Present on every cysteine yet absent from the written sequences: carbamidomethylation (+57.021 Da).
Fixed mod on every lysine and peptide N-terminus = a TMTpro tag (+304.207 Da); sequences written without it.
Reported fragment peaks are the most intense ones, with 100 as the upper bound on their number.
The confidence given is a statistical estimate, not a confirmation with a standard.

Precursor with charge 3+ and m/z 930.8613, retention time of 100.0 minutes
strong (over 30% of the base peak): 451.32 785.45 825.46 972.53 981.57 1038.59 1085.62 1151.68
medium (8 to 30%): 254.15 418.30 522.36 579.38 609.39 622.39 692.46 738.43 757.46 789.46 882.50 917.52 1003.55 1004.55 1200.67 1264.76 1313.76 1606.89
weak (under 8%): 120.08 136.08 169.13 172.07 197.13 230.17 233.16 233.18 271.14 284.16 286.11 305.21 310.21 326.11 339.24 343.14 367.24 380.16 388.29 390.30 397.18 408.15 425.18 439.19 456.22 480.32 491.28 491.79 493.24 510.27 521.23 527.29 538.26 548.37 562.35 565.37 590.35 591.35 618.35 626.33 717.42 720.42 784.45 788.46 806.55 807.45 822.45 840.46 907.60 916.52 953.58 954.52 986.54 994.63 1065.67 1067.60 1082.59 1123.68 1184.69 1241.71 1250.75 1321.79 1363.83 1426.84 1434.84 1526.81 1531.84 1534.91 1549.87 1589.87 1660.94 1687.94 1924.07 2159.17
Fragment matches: Imm-F = 120.08, Imm-Y = 136.08, int PV-CO = 169.13, int GN = 172.07, int PV = 197.13, int PVG = 254.15, int NGV = 271.14, int GNN = 286.11, tag ion = 305.21, int GNNG = 343.14, int PVGI = 367.24, a_1 = 390.30, b_1 = 418.30, y_1 = 451.32, int PVGII = 480.32, y_2 = 522.36, b_2 = 565.37, y_3 = 609.39, b_3 = 622.39, y_4-H2O = 720.42, y_4 = 738.43, a_4 = 757.46, b_4 = 785.45, y_5-H2O = 807.45, y_5 = 825.46, b_5 = 882.50, a_6 = 953.58, y_6-H2O = 954.52, y_6 = 972.53, b_6 = 981.57, b_7 = 1038.59, y_7-H2O = 1067.60, y_7 = 1085.62, a_8 = 1123.68, b_8 = 1151.68, y_8 = 1184.69, y_9 = 1241.71, b_9 = 1264.76, b_10 = 1321.79, y_12 = 1526.81, b_12 = 1549.87, b_13-NH3 = 1589.87, b_13 = 1606.89, b_14-H2O = 1687.94
Possible sequences:
#1 IFGYPVGIIGNNGVLFSESAK (prob. 0.99)
PTMs: only the fixed ones | Formula: C118[13C]14H206N26[15N]4O35 | Monoisotopic mass: 2789.5613 Da | Precursor mass error: +0.3 ppm | Matched intensity: 71% | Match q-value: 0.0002 | Neutral mass: 2789.562 Da | Order not fixed by the main ion series: none

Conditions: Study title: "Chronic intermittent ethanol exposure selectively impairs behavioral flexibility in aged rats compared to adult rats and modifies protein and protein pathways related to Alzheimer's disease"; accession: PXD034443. Taxon: Rattus norvegicus. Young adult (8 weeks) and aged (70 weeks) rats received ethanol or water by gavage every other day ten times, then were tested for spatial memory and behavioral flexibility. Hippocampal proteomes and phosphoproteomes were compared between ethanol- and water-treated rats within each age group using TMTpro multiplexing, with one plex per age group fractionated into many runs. The protease used was trypsin. Source instrument: Q Exactive HF.